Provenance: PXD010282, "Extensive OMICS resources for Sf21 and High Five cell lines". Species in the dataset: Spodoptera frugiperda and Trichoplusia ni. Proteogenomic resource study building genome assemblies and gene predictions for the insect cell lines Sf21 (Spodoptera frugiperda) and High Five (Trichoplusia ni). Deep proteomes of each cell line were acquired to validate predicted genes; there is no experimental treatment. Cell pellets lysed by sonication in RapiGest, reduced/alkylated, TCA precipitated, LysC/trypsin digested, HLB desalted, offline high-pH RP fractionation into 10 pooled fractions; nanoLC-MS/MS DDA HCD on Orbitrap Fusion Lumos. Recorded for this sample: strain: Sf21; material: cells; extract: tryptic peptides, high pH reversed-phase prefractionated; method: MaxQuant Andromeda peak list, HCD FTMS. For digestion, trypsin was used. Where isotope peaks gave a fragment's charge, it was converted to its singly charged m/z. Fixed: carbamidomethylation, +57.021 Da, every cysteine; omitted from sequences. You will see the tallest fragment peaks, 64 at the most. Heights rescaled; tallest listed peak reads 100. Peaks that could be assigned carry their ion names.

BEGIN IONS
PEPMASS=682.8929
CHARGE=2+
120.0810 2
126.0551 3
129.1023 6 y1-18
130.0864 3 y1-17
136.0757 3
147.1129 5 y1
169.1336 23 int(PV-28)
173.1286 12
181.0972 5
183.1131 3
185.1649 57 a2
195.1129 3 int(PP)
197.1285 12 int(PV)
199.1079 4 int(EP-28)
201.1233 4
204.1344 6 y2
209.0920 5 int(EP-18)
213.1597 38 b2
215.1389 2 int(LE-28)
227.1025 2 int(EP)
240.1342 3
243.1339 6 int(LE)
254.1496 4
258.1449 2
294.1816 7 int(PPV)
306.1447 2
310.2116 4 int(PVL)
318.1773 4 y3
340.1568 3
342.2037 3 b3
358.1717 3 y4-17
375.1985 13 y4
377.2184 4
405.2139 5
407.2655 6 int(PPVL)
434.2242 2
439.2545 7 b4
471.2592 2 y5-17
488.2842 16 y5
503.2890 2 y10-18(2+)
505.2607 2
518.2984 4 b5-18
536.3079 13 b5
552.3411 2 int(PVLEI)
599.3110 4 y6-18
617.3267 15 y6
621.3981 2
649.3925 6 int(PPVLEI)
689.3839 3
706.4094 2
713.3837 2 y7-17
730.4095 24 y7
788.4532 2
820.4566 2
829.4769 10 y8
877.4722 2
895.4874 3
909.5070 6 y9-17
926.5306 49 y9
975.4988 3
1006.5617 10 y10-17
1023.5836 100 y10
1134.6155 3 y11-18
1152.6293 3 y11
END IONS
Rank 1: VLEPPVLEIGNGK (prob. 99%)
PTMs: none
Calculated mass: 1363.7711 Da
Precursor error: +0.1 ppm
Matched intensity: 86%
Bonds covered: 11 of 12
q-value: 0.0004